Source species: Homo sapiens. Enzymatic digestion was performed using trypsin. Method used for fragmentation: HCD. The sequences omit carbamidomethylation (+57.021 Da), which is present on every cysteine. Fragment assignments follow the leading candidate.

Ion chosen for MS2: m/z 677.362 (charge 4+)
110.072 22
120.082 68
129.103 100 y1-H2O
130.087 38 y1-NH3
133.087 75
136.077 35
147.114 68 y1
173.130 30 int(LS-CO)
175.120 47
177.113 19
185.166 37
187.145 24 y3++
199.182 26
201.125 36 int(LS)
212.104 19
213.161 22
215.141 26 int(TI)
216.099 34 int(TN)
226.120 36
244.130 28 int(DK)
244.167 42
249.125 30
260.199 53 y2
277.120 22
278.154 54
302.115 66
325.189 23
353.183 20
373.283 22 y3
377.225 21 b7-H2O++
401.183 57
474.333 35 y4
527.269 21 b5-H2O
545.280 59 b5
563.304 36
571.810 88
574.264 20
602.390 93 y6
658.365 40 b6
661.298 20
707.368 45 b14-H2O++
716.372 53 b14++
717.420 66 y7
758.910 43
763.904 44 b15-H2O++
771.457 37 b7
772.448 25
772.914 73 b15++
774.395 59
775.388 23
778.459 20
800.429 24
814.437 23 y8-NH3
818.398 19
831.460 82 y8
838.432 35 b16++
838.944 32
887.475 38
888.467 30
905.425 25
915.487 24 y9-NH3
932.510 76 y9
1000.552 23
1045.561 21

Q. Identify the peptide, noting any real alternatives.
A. {"GMDKILLSSGRDASLMVTNDGATILK": "firm"}

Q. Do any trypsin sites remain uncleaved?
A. Cleavage was missed after K4 and R11, for a total of 2.